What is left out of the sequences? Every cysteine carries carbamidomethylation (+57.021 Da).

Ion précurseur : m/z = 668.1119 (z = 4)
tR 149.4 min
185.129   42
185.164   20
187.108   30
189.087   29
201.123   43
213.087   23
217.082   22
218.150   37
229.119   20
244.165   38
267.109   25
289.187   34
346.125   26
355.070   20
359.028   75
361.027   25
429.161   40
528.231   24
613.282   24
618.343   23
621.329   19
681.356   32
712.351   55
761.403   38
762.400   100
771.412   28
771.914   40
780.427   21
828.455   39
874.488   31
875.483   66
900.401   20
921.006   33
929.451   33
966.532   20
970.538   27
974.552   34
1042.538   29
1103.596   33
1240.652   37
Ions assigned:
- y2 +AK, 218.150
- y3 +A, 289.187
- y6 +SLE, 618.343
- y8 +GS, 762.400
- y9 +L, 875.483
- y10 +V, 974.552
- y11 +E, 1103.596
- y12 +H, 1240.652
- y15 2+ +STL, 771.412
- y18 2+ +SVL, 921.006
- y19 2+ +V, 970.538
- b2 +AL, 185.129
- y2-NH3, 201.123
- b6-H2O, 613.282
- b7-H2O, 712.351
- a3, 244.165
- internal VS, 187.108
- internal ST, 189.087
- internal SE, 217.082
- internal EV, 229.119
- internal HE, 267.109
- internal SEE, 346.125
- y15 2+ M+1, 771.914
Top hit: ALSEETVVSVLSTLHEVLGSSLEAAK [fairly high]
Modified residues: none; Matched intensity: 62%; Backbone bonds with an ion: 12 of 25; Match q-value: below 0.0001; Measured neutral mass: 2668.418 Da

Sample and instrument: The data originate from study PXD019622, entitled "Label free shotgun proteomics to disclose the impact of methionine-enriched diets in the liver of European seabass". Taxonomy: Dicentrarchus labrax. Experimental condition: material: liver; time: 85 days of feeding. The peptides come from proteins digested with trypsin. The mass spectrometer used for acquisition was Q Exactive.